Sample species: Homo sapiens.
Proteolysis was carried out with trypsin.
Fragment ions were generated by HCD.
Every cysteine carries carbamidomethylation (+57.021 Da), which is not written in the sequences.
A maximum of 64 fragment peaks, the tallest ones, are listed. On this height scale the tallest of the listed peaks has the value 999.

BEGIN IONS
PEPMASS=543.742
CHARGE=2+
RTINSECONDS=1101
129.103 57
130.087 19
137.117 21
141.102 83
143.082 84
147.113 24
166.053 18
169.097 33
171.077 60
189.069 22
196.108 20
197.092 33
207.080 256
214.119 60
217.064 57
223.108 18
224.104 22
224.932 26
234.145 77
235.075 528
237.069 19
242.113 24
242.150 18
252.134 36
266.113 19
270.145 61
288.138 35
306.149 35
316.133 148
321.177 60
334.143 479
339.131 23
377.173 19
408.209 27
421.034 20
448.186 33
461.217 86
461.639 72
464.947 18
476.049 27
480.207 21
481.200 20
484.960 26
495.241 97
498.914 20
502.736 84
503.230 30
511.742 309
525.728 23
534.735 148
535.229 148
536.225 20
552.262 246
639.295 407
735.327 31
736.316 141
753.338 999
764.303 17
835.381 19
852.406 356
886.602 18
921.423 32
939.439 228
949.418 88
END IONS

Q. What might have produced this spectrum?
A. M[+15.9949]SVNSGSSSSK
Reliability: confident

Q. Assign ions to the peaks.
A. [(129.10, "y1-H2O"), (130.09, "y1-NH3"), (147.11, "y1"), (171.08, "b2-CH4SO"), (207.08, "a2"), (214.12, "internal VN"), (217.06, "b2-H2O"), (234.15, "y2"), (235.08, "b2"), (270.15, "b3-CH4SO"), (306.15, "a3"), (316.13, "b3-H2O"), (321.18, "y3"), (334.14, "b3"), (377.17, "y8^2"), (408.21, "y4"), (448.19, "b4"), (461.22, "y10-H2O^2"), (495.24, "y5"), (511.74, "p-CH4SO^2"), (534.74, "p-H2O^2"), (552.26, "y6"), (639.30, "y7"), (735.33, "y8-H2O"), (736.32, "y8-NH3"), (753.34, "y8"), (835.38, "y9-NH3"), (852.41, "y9"), (921.42, "y10-H2O"), (939.44, "y10")]

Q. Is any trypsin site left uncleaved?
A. Missed cleavages: none.

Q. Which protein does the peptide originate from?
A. Cohesin subunit SA-1 (STAG1, Q8WVM7), residues 1061 to 1071.

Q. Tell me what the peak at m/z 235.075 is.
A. The peak at m/z 235.075 is b2: the first 2 residues (MS), charge 1+.